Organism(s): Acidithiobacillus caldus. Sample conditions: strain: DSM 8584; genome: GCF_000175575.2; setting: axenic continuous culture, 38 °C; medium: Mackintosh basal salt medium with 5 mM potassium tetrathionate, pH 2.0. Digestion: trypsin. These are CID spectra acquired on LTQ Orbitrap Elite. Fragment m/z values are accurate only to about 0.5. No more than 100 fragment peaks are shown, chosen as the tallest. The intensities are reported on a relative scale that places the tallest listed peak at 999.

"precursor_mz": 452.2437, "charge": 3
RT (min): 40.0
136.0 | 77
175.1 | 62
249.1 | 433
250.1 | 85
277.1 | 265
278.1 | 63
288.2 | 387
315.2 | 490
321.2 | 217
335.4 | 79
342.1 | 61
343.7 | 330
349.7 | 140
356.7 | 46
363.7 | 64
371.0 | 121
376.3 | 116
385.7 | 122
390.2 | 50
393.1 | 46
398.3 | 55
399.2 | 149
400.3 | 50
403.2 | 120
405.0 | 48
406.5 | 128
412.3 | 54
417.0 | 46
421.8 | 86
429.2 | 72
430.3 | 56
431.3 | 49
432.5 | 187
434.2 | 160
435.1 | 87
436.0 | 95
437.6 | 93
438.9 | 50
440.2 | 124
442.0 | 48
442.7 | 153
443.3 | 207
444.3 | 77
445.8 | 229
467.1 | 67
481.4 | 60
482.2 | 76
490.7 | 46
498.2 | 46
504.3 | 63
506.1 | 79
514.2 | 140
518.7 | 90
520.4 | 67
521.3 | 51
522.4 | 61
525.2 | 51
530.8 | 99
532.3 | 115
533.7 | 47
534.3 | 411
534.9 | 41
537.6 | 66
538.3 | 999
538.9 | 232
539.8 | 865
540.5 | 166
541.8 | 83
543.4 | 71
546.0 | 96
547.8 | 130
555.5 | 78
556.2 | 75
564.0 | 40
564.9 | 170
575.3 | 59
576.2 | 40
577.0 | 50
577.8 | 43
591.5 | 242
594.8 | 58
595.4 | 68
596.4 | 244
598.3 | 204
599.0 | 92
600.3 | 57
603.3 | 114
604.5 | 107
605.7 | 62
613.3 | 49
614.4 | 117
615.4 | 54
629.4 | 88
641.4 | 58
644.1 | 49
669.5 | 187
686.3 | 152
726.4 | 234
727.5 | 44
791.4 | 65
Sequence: YLAHALGPEDIR
Assignment confidence: 0.99
PTMs: none; Elemental formula: C61H95N17O18; Calculated monoisotopic mass: 1353.7041 Da; Mass error: +3.8 ppm; Explained intensity: 43%; Cleavages seen: 10 of 11; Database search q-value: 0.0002; Protein: Enoyl-[acyl-carrier-protein] reductase [NADH] (BAE27_13270, A0A1E7YSB4); Residues: 173-184; Organism: Acidithiobacillus caldus; Order not shown by the fragments: A5-L6
Assigned peaks: {"y1": 175.1, "a2": 249.1, "b2": 277.1, "y2": 288.2, "y5²⁺": 315.2, "y6²⁺": 343.7, "b7²⁺": 363.7, "y3": 403.2, "y8²⁺": 436.0, "y9²⁺": 504.3, "y4-H2O": 514.2, "y4": 532.3, "b10²⁺": 534.3, "b5-H2O": 538.3, "y10²⁺": 539.8, "y11²⁺": 596.4, "y5": 629.4, "y6": 686.3, "b7": 726.4, "b7 M+1": 727.5}